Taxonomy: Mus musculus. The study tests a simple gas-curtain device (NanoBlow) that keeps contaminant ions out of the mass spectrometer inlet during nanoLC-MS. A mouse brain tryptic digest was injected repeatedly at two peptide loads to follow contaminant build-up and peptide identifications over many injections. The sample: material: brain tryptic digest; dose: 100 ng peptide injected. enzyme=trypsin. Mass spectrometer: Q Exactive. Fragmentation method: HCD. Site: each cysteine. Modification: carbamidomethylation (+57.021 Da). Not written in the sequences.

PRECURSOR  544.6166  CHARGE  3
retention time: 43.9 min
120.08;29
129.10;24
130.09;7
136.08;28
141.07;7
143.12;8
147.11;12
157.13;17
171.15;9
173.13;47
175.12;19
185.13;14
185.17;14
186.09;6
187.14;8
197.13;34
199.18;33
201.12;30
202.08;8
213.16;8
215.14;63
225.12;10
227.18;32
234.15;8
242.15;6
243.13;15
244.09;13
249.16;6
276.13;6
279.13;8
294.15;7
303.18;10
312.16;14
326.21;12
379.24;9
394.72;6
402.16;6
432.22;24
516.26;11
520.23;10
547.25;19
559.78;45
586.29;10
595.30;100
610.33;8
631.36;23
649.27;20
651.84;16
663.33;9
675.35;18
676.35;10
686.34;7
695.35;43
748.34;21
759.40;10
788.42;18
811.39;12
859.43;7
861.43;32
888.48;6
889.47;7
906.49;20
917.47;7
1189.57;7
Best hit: ELSLASNELKDEGAR, probability 0.99
Formula: C67H114N20O27
Theoretical neutral mass: 1630.8162 Da
Mass error: +7.2 ppm
Matched intensity: 54%
Protein: Ribonuclease inhibitor (Rnh1, Q91VI7)
Position in protein: 283-297
Protein's organism: Mus musculus
Measured neutral mass: 1630.828 Da
Assignments:
157.13: int LA-28
173.13: int LS-28
175.12: y1
185.13: int LA
201.12: int LS
202.08: int SN
215.14: a2
225.12: b2-18
243.13: b2
244.09: int NE
303.18: y3
312.16: b3-18
394.72: y7(2+)
402.16: int ASNE
432.22: y4
516.26: y9(2+)
547.25: y5
559.78: y10(2+)
586.29: y11-18(2+)
595.30: y11(2+)
651.84: y12(2+)
675.35: y6
686.34: y13-18(2+)
695.35: y13(2+)
788.42: y7
917.47: y8
1189.57: y11